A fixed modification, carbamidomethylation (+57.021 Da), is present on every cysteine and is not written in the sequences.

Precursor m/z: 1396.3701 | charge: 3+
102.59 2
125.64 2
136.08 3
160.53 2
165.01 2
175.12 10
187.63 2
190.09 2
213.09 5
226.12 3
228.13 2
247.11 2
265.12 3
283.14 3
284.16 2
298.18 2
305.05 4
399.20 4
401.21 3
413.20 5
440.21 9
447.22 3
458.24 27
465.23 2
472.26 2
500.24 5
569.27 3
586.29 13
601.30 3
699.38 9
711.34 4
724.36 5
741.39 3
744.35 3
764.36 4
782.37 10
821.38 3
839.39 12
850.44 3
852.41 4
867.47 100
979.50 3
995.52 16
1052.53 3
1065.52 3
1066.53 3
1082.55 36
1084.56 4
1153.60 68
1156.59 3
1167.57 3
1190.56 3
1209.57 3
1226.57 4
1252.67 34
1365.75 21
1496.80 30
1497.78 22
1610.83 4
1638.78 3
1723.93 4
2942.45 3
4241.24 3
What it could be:
1) YTLSYTAGPQGSPLSDPDVQITGNNIMLVASQPALQGPER at M+1, probability 0.90
Elemental formula: C182H289N49O62S
Share of listed intensity explained: 81%
Protein: Basement membrane-specific heparan sulfate proteoglycan core protein (HSPG2, P98160)
Taxon: Homo sapiens
Observed mass: 4186.088 Da (M+1 peak)
Peak labels: [(175.12, "y1"), (401.21, "y3"), (458.24, "y4"), (586.29, "y5"), (699.38, "y6"), (867.47, "y8"), (995.52, "y9"), (1082.55, "y10"), (1153.60, "y11"), (1252.67, "y12"), (1365.75, "y13"), (1496.80, "y14"), (1723.93, "y16"), (265.12, "b2"), (465.23, "b4"), (1226.57, "b12"), (1638.78, "b16"), (569.27, "y5-NH3"), (850.44, "y8-NH3"), (1065.52, "y10-NH3"), (247.11, "b2-H2O"), (447.22, "b4-H2O"), (711.34, "b6-H2O"), (782.37, "b7-H2O"), (839.39, "b8-H2O"), (213.09, "int DP"), (226.12, "int PQ"), (228.13, "int VQ"), (283.14, "int GPQ"), (298.18, "int SPL"), (399.20, "int GNNI"), (413.20, "int PLSD"), (440.21, "int PDVQ"), (472.26, "int NIML"), (136.08, "immonium Y")]

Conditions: This sample is of Homo sapiens origin. The protease here was trypsin. Fragment ions were generated by HCD.